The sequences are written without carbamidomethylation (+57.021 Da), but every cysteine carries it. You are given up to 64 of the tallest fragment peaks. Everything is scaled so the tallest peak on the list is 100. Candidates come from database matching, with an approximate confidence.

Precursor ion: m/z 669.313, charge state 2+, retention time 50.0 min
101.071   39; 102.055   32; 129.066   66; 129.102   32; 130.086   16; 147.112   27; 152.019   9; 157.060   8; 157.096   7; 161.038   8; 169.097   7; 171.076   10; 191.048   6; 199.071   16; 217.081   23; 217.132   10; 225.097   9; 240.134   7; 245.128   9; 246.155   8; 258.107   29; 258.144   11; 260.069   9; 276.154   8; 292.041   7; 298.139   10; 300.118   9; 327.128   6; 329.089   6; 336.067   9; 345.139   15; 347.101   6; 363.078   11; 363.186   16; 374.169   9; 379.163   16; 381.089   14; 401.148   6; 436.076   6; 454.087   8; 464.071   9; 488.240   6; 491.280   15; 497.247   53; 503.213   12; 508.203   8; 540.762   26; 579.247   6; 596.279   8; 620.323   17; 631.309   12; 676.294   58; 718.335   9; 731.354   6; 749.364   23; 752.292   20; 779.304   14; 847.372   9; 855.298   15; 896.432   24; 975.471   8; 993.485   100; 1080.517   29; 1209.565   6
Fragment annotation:
y1	147.112
y2	276.154
y3	363.186
y4	491.280
y5	620.323
y6	749.364
y7	896.432
y8	993.485
y8^2	497.247
y9	1080.517
y9^2	540.762
y10	1209.565
b2	129.066
b3	258.107
b4	345.139
y1-H2O	129.102
y1-NH3	130.086
y2-H2O	258.144
y6-H2O	731.354
y8-H2O	975.471
y8-H2O^2	488.240
y10-H2O^2	596.279
b4-H2O	327.128
a2	101.071
internal-ES-H2O	199.071
internal-ES	217.081
internal-PF-CO	217.132
internal-PF	245.128
internal-PFE	374.169
internal-PFEE	503.213
internal-PFEEK	631.309
internal-PFEEKS	718.335
imm. E	102.055
First choice: GAESPFEEKSEK - 0.99
Modified residues: none | Calculated monoisotopic mass: 1336.6147 Da | Share of listed intensity explained: 68% | Neutral mass: 1336.611 Da | Stretches of unproven order: G1-A2

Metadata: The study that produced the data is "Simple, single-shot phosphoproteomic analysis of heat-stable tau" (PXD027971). Organisms in this study: Macaca mulatta and Rattus norvegicus. Conditions of this sample: material: dorsolateral prefrontal cortex; time: 28.6 years of age; age group: aged; extract: heat-stable fraction, total lysate (unenriched). Proteolysis was carried out with trypsin. MS instrument: Q Exactive.